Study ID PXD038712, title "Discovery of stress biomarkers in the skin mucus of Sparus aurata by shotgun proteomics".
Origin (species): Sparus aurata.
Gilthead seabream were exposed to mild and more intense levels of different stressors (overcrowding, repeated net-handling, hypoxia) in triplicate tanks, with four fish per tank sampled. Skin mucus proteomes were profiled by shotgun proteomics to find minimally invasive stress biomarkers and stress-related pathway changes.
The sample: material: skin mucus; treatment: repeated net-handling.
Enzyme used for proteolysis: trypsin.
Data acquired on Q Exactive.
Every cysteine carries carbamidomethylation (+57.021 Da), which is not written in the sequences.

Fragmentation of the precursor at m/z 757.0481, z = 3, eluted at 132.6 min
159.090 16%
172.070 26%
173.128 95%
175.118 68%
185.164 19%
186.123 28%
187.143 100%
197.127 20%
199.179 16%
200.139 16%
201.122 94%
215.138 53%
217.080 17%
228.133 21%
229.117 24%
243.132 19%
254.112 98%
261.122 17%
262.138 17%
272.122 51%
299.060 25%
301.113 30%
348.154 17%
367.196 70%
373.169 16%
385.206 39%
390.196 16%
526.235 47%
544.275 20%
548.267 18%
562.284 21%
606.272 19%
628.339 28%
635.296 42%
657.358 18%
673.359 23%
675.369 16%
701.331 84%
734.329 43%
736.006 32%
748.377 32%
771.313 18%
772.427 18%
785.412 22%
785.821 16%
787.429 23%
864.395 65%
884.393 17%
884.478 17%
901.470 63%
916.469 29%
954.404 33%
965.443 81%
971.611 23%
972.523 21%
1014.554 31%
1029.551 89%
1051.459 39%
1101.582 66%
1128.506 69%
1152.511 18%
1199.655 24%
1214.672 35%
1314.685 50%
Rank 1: TLPYSLTIIDTPGYGATDGADK (good, 90%)
Modifications: none; Formula: C101H157N23O36; Calculated monoisotopic mass: 2268.1162 Da; Error: +2.8 ppm; Explained intensity: 22%; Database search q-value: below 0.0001; Protein match: Septin-type G domain-containing protein (A0A671WIY5); Location: 137-158; Organism: Sparus aurata; Precursor neutral mass: 2268.122 Da; Residues the ladder does not order: T1-L2, P3-S5, T7-D10, G13-Y14, G15-A16, T17-D18, G19-A20, D21-K22
Fragment assignments:
187.143: a2
197.127: b2-H2O
215.138: b2
262.138: y2
348.154: int(PYS)
373.169: y4-NH3
390.196: y4
526.235: y11 2+
544.275: b5-H2O
562.284: b5
606.272: y6
657.358: b6-H2O
675.369: b6
734.329: y8
954.404: y10
1051.459: y11
1152.511: y12